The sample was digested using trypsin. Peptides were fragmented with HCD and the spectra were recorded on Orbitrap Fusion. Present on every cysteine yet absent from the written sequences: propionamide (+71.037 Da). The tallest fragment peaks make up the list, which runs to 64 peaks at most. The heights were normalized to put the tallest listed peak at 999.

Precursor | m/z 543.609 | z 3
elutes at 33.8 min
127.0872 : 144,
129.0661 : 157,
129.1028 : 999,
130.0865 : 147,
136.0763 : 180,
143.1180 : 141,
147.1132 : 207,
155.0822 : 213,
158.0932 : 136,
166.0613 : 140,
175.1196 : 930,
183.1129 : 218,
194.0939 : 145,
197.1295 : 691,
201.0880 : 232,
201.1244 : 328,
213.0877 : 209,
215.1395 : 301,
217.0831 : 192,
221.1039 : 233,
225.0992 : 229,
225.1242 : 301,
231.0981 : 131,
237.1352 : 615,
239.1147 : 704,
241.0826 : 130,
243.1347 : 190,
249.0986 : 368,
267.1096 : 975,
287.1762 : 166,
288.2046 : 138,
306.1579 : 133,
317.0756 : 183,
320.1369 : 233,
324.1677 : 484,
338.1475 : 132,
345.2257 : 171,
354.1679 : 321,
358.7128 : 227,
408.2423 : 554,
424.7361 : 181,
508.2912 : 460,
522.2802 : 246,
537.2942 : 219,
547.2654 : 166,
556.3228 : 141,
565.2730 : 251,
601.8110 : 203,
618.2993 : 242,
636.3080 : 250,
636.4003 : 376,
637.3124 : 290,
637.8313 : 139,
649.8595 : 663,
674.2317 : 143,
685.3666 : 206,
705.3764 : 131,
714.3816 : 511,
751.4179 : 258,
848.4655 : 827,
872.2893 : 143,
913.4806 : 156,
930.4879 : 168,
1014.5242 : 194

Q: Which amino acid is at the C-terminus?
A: R, arginine.

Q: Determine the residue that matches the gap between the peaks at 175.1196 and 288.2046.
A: The gap amounts to 113.0850; the matching residue is leucine or isoleucine (L/I) at residue mass 113.0841.

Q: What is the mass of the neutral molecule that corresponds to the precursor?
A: Multiplying (m/z − 1.00728) by 3 gives a neutral mass of 1627.805 Da.

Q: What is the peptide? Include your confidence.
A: HEAM(ox)ITDLEERLR, high

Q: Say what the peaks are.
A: y1-NH3 158.0932 | y1 175.1196 | a2 239.1147 | b2-H2O 249.0986 | b2 267.1096 | y4^2 287.1762 | y2 288.2046 | b3-H2O 320.1369 | b3 338.1475 | y6^2 408.2423 | y4-NH3 556.3228 | y10-NH3^2 637.8313 | y5-NH3 685.3666 | y7-NH3 913.4806 | y8-NH3 1014.5242